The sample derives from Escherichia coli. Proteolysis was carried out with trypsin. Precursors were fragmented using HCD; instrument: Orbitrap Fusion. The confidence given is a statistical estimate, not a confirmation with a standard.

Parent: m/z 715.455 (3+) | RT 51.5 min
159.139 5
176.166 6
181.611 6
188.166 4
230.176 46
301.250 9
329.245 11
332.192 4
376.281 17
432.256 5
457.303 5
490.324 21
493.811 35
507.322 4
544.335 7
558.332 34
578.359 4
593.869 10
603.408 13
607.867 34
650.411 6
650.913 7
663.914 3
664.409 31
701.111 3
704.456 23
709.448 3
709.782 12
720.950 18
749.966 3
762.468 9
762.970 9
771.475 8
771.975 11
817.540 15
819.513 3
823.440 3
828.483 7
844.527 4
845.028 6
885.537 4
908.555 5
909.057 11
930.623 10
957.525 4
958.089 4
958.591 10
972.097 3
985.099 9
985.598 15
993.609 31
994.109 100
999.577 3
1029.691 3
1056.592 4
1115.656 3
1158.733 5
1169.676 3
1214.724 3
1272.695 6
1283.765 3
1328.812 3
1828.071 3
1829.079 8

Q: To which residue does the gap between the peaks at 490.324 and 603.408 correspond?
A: The residue matching the gap of 113.084 is leucine or isoleucine (L/I), residue mass 113.084.

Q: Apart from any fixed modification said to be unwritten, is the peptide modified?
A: Yes. Modification entry: a TMT 6/10/11-plex tag on the N-terminus, a TMT 6/10/11-plex tag on K4 and a TMT 6/10/11-plex tag on K13.

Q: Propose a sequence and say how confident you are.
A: [TMT6plex]-VQGK[TMT6plex]DEVILTLNK[TMT6plex]
P(correct): 99%

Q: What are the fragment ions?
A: b5++ 493.811; b7++ 607.867; b6++ 558.332; b8++ 664.409; y4 704.456; y2 490.324; b9++ 720.950; y1 376.281; y5 817.540; y3 603.408; p-NH3+++ 709.782; b10++ 13C 771.975; b1 329.245; y6 930.623; b10-NH3++ 762.970; b10-H2O++ 762.468; a1 301.250; b10++ 771.475; y11++ 13C 845.028; b2 457.303; y8 1158.733; y12++ 908.555; y11++ 844.527; y7 1029.691; b7 1214.724; b11-NH3++ 819.513; b6 1115.656; p-H2O+++ 709.448